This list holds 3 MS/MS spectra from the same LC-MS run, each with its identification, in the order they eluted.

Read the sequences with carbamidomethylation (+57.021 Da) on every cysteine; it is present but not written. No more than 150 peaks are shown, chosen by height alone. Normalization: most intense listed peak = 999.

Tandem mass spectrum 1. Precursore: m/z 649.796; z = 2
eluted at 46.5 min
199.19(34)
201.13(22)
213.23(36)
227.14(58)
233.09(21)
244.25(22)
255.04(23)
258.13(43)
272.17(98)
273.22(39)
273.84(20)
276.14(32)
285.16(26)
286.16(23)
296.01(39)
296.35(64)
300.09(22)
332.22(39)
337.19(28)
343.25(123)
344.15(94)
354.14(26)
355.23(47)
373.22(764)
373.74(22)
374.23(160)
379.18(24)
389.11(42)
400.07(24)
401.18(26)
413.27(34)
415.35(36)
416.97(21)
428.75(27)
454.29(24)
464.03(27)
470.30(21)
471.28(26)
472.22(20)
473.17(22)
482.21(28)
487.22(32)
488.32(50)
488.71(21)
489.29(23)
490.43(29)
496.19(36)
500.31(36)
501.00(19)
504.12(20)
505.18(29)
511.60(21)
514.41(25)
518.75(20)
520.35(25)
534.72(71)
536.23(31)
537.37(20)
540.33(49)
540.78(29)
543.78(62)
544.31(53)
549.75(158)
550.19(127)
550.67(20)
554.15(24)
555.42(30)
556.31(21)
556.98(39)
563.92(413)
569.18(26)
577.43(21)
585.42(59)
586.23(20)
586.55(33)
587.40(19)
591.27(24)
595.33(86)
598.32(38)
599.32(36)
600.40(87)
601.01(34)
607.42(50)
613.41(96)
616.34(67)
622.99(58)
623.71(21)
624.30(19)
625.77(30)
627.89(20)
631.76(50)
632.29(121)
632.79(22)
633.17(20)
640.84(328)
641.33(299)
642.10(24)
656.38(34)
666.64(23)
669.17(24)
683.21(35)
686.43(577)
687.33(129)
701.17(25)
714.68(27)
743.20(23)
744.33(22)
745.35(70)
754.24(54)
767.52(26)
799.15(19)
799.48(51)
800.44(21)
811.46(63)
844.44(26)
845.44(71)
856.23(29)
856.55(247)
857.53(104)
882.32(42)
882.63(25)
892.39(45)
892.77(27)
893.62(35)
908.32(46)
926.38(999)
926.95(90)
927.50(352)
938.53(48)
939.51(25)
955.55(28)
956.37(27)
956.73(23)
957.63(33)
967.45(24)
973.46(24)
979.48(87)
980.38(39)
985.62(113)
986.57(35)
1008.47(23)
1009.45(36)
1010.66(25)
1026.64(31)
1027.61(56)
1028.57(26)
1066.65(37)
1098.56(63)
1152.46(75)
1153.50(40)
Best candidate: GDFSFEKDPEK
Match confidence: 0.99
Calculated monoisotopic mass: 1297.5826 Da
Protein match: Uncharacterized protein (AB1Y20_004056, A0AB34J8V3)
Position in protein: 114-124
Annotated peaks: 276.14 -> y2; 373.22 -> y3; 488.32 -> y4; 616.34 -> y5; 745.35 -> y6; 892.39 -> y7; 979.48 -> y8; 563.92 -> y9 2+; 554.15 -> b5; 683.21 -> b6; 811.46 -> b7; 926.38 -> b8; 1152.46 -> b10; 389.11 -> b4-H2O; 536.23 -> b5-H2O; 379.18 -> a4; 640.84 -> p-H2O 2+; 980.38 -> y8 isotope; 1153.50 -> b10 isotope

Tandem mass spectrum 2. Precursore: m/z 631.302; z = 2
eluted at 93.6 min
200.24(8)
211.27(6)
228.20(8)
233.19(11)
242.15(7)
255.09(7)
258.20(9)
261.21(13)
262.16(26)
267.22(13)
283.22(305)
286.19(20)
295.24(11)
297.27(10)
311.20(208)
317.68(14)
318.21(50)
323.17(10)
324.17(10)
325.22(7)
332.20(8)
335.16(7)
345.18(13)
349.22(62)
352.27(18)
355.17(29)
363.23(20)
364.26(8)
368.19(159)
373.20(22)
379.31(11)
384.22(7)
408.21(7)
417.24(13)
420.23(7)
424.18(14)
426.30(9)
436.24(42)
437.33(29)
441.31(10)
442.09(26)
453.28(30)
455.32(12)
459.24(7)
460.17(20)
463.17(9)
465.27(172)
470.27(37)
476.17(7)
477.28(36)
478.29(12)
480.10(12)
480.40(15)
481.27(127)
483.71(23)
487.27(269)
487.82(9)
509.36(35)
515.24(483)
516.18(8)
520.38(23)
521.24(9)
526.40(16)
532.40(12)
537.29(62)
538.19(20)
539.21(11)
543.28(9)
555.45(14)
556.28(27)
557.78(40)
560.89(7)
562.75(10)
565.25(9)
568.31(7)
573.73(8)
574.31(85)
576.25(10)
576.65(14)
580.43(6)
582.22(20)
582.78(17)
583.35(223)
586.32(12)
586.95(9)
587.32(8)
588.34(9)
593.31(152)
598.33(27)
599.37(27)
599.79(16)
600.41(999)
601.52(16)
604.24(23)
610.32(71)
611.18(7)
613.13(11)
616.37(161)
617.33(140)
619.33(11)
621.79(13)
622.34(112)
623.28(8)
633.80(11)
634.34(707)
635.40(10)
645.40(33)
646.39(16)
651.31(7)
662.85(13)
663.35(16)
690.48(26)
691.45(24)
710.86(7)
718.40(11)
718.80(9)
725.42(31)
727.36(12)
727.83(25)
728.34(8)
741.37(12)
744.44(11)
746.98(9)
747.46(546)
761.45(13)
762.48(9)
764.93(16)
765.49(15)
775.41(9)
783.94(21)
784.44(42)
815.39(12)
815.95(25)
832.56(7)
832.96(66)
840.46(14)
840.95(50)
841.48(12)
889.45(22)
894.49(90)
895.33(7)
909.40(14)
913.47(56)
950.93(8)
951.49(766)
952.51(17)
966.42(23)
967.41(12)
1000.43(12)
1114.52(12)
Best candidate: FYGFIPGMSSR
Match confidence: 0.99
Calculated monoisotopic mass: 1260.5961 Da
Protein match: AAA+ ATPase domain-containing protein (AB1Y20_006313, A0AB34J2D3)
Position in protein: 286-296
Annotated peaks: 262.16 -> y2; 349.22 -> y3; 537.29 -> y5; 634.34 -> y6; 747.46 -> y7; 894.49 -> y8; 951.49 -> y9; 557.78 -> y10 2+; 311.20 -> b2; 368.19 -> b3; 515.24 -> b4; 725.42 -> b6; 913.47 -> b8; 616.37 -> y6-H2O; 610.32 -> b5-H2O; 283.22 -> a2; 487.27 -> a4; 622.34 -> p-H2O 2+; 516.18 -> b4 isotope; 538.19 -> y5 isotope; 611.18 -> b5-H2O isotope; 635.40 -> y6 isotope; 895.33 -> y8 isotope; 952.51 -> y9 isotope

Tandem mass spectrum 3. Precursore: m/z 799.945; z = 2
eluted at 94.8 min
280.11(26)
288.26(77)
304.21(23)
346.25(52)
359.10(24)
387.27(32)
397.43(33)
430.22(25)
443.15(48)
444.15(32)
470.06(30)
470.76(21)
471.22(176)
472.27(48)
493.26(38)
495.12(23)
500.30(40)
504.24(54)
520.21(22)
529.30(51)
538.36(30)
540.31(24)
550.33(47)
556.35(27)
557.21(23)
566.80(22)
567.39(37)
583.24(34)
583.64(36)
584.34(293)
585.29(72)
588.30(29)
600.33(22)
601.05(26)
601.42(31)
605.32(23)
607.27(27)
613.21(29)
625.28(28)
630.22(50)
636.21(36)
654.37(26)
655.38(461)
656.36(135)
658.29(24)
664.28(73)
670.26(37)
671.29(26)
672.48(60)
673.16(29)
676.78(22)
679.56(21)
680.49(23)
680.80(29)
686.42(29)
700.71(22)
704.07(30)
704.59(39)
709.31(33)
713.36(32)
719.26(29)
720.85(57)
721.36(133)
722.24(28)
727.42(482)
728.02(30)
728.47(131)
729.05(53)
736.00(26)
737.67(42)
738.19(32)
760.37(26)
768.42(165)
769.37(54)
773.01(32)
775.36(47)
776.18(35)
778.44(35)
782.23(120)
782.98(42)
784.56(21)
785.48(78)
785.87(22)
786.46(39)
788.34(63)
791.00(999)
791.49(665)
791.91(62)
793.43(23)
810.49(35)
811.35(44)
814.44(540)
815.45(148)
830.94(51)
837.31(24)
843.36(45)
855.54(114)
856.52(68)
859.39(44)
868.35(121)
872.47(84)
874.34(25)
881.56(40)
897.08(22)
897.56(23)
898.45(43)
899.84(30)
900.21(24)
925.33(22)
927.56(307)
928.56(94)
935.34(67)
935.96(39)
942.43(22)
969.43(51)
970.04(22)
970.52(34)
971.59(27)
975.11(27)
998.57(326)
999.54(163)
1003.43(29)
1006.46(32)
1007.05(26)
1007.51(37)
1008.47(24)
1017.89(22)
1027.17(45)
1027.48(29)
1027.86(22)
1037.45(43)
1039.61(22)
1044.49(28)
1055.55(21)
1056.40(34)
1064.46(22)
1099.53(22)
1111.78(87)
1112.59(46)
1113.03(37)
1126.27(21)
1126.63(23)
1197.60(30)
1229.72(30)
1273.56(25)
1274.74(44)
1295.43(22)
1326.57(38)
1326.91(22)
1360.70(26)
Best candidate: QPVYLALSPEAAALR
Match confidence: 0.99
Calculated monoisotopic mass: 1597.8828 Da
Protein match: Peptidase M50 domain-containing protein (AB1Y20_015797, A0AB34JYX0)
Position in protein: 250-264
Annotated peaks: 288.26 -> y2; 430.22 -> y4; 727.42 -> y7; 814.44 -> y8; 927.56 -> y9; 998.57 -> y10; 1111.78 -> y11; 1274.74 -> y12; 601.42 -> b5; 672.48 -> b6; 785.48 -> b7; 872.47 -> b8; 471.22 -> b4-NH3; 584.34 -> b5-NH3; 654.37 -> b6-H2O; 655.38 -> b6-NH3; 768.42 -> b7-NH3; 855.54 -> b8-NH3; 791.00 -> p-H2O 2+; 472.27 -> b4-NH3 isotope; 585.29 -> b5-NH3 isotope; 656.36 -> b6-NH3 isotope; 769.37 -> b7-NH3 isotope; 815.45 -> y8 isotope; 856.52 -> b8-NH3 isotope; 928.56 -> y9 isotope; 999.54 -> y10 isotope; 1112.59 -> y11 isotope

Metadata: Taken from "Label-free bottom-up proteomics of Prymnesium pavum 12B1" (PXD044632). The sample under study is from Prymnesium parvum. Bottom-up label-free proteomics of the haptophyte alga Prymnesium parvum strain 12B1, aimed at finding tryptic peptides that confirm expression of the putative giant PKZILLA polyketide synthase proteins. One cell pellet was digested and injected three times as technical replicates. Conditions of this sample: strain: 12B1; material: lyophilized cell pellet; extract: tryptic peptides (urea/SDS lysate). Proteolysis: trypsin. Setup: Orbitrap Fusion, CID. MS2 resolution: low (0.5 m/z tolerance).